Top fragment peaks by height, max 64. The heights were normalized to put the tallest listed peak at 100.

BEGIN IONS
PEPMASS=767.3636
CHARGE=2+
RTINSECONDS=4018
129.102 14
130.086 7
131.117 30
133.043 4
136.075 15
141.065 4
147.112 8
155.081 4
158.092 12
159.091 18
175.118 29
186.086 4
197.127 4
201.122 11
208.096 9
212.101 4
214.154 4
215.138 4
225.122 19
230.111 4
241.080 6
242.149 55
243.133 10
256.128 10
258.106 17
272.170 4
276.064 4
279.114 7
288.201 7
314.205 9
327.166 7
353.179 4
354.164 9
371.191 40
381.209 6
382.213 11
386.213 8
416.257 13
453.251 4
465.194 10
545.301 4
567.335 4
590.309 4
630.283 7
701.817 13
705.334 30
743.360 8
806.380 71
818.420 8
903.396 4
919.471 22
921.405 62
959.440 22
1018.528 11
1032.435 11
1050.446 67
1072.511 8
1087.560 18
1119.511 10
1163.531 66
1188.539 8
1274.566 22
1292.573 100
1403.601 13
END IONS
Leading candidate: IQELEDTC(+57.02)EQLR (near certain, 99%)
Chemical formula: C62H104N18O25S | Calculated monoisotopic mass: 1532.7141 Da | Matched intensity: 66% | Backbone bonds with an ion: 10 of 11 | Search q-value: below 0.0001 | Protein match: Paramyosin (MEDL_24660, A0A8S3RM96) | Precursor neutral mass: 1532.713 Da
Assignments: {"133.04": "immonium C(cam)", "158.09": "y1-NH3", "175.12": "y1", "214.15": "a2", "215.14": "int. EL-CO", "225.12": "b2-NH3", "230.11": "int. QE-CO", "242.15": "b2", "243.13": "int. EL", "258.11": "int. QE", "288.20": "y2", "353.18": "b3-H2O", "354.16": "b3-NH3", "371.19": "b3", "416.26": "y3", "545.30": "y4", "701.82": "y11-H2O 2+", "705.33": "y5", "806.38": "y6", "903.40": "y7-H2O", "921.41": "y7", "1032.44": "y8-H2O", "1050.45": "y8", "1163.53": "y9", "1274.57": "y10-H2O", "1292.57": "y10", "1403.60": "y11-NH3"}

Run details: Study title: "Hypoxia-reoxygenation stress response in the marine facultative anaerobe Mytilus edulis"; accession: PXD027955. Sample: Mytilus edulis. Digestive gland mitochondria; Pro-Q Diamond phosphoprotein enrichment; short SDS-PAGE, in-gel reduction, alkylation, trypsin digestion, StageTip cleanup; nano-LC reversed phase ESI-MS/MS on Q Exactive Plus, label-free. Sample conditions: material: digestive gland mitochondria; extract: phosphoprotein enrichment; treatment: hypoxia-reoxygenation (10 min anoxia, 15 min reoxygenation). Proteolytic enzyme: trypsin.